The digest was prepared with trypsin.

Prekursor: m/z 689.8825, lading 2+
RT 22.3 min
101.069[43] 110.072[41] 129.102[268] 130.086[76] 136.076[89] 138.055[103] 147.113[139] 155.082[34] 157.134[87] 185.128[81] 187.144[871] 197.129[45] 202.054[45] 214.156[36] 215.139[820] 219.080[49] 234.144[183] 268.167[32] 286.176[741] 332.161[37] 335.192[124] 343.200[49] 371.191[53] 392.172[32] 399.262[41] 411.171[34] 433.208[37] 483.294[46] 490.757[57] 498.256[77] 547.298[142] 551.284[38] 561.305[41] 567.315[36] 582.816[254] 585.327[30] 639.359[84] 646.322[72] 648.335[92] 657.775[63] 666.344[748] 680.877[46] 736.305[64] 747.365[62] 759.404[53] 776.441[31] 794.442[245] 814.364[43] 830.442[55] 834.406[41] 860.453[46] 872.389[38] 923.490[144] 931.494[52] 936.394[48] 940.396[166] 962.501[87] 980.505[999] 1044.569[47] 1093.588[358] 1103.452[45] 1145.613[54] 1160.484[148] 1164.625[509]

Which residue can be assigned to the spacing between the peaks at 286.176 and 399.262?
Delta = 113.086; match: leucine or isoleucine (L/I) (residue mass 113.084).

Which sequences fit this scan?
TLALGEKPAYTSK
How sure: confident

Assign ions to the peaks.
{"980.505": "y9+", "187.144": "a2+", "215.139": "b2+", "666.344": "y6+", "286.176": "b3+", "1164.625": "y11+", "1093.588": "y10+", "129.102": "y1-H2O+", "582.816": "y11++", "794.442": "y7+", "234.144": "y2+", "923.490": "y8+", "547.298": "y10++", "147.113": "y1+", "335.192": "y3+", "648.335": "y6-H2O+", "136.076": "imm Y", "157.134": "LA-CO internal", "962.501": "y9-H2O+", "639.359": "y12++", "185.128": "LA internal", "498.256": "y4+", "130.086": "y1-NH3+", "490.757": "y9++", "1145.613": "b11+", "371.191": "ALGE internal", "1044.569": "b10+", "680.877": "precursor-H2O++", "197.129": "b2-H2O+", "399.262": "b4+", "551.284": "y5-H2O+", "332.161": "PAY internal", "433.208": "PAYT internal", "567.315": "b6-H2O+", "268.167": "b3-H2O+", "585.327": "b6+"}
Probable second peptide in the scan: AM[Oxidation]GYGFTNEGC[Carbamidomethyl]R, charge 2, m/z 689.78; its peaks: b2+ 219.080, y3+ 392.172, y6+ 736.305, y8+ 940.396, y9+ 1103.452, y10+ 1160.484